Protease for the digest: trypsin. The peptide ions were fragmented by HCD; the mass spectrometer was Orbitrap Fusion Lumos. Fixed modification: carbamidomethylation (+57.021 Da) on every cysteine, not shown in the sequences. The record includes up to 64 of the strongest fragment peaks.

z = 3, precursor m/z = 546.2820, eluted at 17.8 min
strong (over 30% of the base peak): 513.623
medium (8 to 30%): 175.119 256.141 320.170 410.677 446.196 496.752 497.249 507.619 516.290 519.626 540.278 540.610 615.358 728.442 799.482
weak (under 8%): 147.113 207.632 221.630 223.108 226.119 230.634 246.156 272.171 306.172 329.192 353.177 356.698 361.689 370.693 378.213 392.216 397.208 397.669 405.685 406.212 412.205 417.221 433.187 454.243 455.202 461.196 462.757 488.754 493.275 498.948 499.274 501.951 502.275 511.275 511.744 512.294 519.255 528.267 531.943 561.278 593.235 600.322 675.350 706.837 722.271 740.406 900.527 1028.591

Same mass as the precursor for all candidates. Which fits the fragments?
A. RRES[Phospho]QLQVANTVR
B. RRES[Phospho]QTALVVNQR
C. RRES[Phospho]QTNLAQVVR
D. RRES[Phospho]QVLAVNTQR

B. In terms of matched b and y ions, the counts are 4 for A, 12 for B, 5 for C and 4 for D.

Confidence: confident
Assignments:
175.119 → y1
221.630 → b3++
256.141 → b4-H3PO4++
320.170 → b5-H3PO4++
370.693 → b6-H3PO4++
406.212 → b7-H3PO4++
410.677 → b6-H2O++
417.221 → y3
446.196 → b7-H2O++
455.202 → b7++
462.757 → b8-H3PO4++
511.275 → b4-H3PO4
511.744 → b8++
512.294 → b9-H3PO4++
513.623 → prec-H3PO4+++
516.290 → y4
540.278 → prec-H2O+++
540.610 → prec-NH3+++
561.278 → b9++
615.358 → y5
728.442 → y6
799.482 → y7
900.527 → y8
1028.591 → y9